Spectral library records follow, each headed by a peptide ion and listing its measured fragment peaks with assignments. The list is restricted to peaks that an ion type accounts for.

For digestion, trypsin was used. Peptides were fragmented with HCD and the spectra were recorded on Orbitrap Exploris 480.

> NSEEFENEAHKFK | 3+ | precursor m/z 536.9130
m/z = 110.071 intensity = 100 ann = Imm-H
m/z = 129.102 intensity = 79 ann = y1-18
m/z = 147.112 intensity = 67 ann = y1
m/z = 120.080 intensity = 56 ann = Imm-F
m/z = 174.087 intensity = 33 ann = a2
m/z = 130.086 intensity = 33 ann = y1-17
m/z = 294.181 intensity = 26 ann = y2
m/z = 873.457 intensity = 25 ann = y7
m/z = 249.123 intensity = 24 ann = int. EF-28
m/z = 575.285 intensity = 24 ann = y9^2+
m/z = 202.082 intensity = 20 ann = b2
m/z = 630.372 intensity = 18 ann = y5
m/z = 630.803 intensity = 17 ann = y10-18^2+
m/z = 1002.491 intensity = 16 ann = y8
m/z = 189.087 intensity = 16 ann = int. SE-28
m/z = 266.160 intensity = 16 ann = int. HK
m/z = 277.118 intensity = 16 ann = int. EF
m/z = 217.081 intensity = 15 ann = int. SE
m/z = 492.746 intensity = 15 ann = y8-18^2+
m/z = 559.337 intensity = 14 ann = y4
m/z = 695.318 intensity = 14 ann = y11-18^2+
m/z = 422.276 intensity = 12 ann = y3
m/z = 173.092 intensity = 12 ann = int. EA-28
m/z = 437.230 intensity = 11 ann = y7^2+
m/z = 185.055 intensity = 11 ann = b2-17
m/z = 501.753 intensity = 11 ann = y8^2+
m/z = 985.463 intensity = 10 ann = y8-17
m/z = 1149.560 intensity = 10 ann = y9
m/z = 199.071 intensity = 10 ann = int. SE-18
m/z = 201.085 intensity = 9 ann = int. EA
m/z = 639.808 intensity = 9 ann = y10^2+
m/z = 209.104 intensity = 8 ann = int. AH
m/z = 759.413 intensity = 8 ann = y6
m/z = 259.094 intensity = 8 ann = int. EE
Confidence in the match: confident